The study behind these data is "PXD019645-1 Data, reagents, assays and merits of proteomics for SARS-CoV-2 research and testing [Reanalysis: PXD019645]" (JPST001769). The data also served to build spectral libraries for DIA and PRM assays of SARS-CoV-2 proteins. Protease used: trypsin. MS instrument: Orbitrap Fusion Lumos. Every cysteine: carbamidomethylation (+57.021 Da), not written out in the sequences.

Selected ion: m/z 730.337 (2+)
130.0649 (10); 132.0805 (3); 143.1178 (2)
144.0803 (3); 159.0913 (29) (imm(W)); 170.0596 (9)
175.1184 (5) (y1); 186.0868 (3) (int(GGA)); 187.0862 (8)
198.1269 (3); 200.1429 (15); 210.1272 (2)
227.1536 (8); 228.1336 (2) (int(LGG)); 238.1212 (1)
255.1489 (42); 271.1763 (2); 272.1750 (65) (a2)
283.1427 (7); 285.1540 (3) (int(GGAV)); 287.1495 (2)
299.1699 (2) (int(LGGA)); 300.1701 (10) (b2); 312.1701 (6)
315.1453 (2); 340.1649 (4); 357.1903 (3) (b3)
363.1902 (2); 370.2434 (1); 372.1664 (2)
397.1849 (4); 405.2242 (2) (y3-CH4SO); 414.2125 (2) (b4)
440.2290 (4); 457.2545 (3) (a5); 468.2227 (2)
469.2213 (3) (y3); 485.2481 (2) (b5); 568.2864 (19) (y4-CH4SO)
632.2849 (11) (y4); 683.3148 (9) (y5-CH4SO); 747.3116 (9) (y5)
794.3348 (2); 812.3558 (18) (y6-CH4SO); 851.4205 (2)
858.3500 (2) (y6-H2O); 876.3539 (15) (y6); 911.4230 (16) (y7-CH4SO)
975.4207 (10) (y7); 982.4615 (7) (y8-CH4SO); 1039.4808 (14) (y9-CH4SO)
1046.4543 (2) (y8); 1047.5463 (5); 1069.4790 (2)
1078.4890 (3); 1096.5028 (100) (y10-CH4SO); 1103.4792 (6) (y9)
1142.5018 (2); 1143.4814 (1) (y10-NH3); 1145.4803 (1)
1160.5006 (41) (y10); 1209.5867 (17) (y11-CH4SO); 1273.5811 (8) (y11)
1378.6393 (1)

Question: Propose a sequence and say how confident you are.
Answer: WLGGAVEDYFM(+15.99)R (confident)

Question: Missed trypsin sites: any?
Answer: There are none.

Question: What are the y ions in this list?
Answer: y1, y3, y4, y5, y6, y7, y8, y9, y10 and y11.